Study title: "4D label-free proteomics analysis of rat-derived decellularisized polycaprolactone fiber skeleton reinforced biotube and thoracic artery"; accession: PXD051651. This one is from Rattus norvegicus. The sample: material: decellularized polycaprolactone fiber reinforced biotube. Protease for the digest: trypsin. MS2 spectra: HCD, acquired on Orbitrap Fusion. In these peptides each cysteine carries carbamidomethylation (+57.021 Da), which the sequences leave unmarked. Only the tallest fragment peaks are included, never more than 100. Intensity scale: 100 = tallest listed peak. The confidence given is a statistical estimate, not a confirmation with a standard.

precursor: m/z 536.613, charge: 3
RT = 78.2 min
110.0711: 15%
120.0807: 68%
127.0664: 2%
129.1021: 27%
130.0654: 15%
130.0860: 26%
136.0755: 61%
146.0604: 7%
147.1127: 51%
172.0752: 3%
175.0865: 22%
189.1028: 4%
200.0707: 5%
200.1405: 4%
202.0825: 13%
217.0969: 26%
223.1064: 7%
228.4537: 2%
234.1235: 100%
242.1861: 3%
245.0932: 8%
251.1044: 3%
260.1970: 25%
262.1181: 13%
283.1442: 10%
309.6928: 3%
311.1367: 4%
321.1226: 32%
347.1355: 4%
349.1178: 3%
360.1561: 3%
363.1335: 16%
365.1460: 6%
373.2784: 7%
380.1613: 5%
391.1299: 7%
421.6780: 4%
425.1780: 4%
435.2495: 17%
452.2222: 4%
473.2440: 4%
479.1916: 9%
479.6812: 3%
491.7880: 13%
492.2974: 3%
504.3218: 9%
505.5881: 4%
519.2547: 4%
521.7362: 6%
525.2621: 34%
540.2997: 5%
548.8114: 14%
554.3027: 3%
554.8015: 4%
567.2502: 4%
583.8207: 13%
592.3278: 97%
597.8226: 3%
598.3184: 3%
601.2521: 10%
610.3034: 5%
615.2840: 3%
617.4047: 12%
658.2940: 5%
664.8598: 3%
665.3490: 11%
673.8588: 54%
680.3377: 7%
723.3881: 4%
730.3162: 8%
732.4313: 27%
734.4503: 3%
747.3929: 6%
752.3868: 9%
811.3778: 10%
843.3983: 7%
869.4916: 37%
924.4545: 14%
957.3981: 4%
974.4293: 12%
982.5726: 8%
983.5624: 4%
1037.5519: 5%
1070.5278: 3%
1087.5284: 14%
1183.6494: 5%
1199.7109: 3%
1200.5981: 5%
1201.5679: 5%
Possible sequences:
1. NFYSNLHDIMLLK [99%]
PTMs: none
Chemical formula: C74H114N18O20S
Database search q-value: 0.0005
Source protein: Mast cell protease 1 (Mcpt1, P09650)
Residues whose order the peaks leave open: none
Fragment assignments:
110.0711 → H immonium
120.0807 → F immonium
129.1021 → y1-H2O
130.0860 → y1-NH3
136.0755 → Y immonium
147.1127 → y1
202.0825 → internal SN
223.1064 → internal YS-CO
234.1235 → a2
242.1861 → y2-H2O
245.0932 → b2-NH3
251.1044 → internal YS
260.1970 → y2
262.1181 → b2
283.1442 → internal FY-CO
311.1367 → internal FY
347.1355 → internal YSN-H2O
360.1561 → internal DIM
365.1460 → internal YSN
373.2784 → y3
425.1780 → b3
435.2495 → y7^2
452.2222 → internal SNLH
473.2440 → internal DIML
491.7880 → y8^2
504.3218 → y4
540.2997 → y9-NH3^2
548.8114 → y9^2
592.3278 → y10^2
617.4047 → y5
664.8598 → y11-H2O^2
665.3490 → y11-NH3^2
673.8588 → y11^2
732.4313 → y6
747.3929 → y12^2
869.4916 → y7
982.5726 → y8
1183.6494 → y10